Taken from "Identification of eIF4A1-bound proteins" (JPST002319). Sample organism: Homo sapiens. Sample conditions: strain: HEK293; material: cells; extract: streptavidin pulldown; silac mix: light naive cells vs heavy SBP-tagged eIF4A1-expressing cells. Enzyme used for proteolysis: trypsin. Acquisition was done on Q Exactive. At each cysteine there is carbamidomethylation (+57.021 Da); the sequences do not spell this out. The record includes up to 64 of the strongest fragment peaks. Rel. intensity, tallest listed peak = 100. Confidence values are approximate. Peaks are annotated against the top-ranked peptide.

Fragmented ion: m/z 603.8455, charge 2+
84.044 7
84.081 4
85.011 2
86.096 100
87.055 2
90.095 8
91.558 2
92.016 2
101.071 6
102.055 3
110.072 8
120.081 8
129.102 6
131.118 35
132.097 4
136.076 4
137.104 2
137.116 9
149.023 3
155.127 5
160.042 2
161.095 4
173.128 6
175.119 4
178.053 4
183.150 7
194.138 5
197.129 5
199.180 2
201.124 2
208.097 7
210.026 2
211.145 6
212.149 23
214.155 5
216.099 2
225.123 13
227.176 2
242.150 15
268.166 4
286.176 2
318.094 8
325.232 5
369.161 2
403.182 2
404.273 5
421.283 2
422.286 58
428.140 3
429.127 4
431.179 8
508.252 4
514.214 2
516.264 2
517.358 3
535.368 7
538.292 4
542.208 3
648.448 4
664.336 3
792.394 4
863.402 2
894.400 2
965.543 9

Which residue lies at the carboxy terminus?
K = lysine.

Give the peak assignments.
ion	m/z
y1	155.127
y2	212.149
y3	325.232
y4	422.286
y5	535.368
y6	648.448
y9	965.543
b2	242.150
y1-H2O	137.116
y2-H2O	194.138
y4-H2O	404.273
y10-H2O²⁺	538.292
b2-NH3	225.123
b5-NH3	542.208
a2	214.155
int. LP-CO	183.150
int. IL-CO	199.180
int. LP	211.145
int. QS	216.099
int. IL	227.176
int. PLG	268.166
int. SDD	318.094
int. SDDI	431.179
imm Q-NH3	84.044
imm L/I	86.096
imm Q	101.071

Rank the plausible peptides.
LQSDDILPLGK[Label:13C(6)15N(2)]
Est. probability: 99%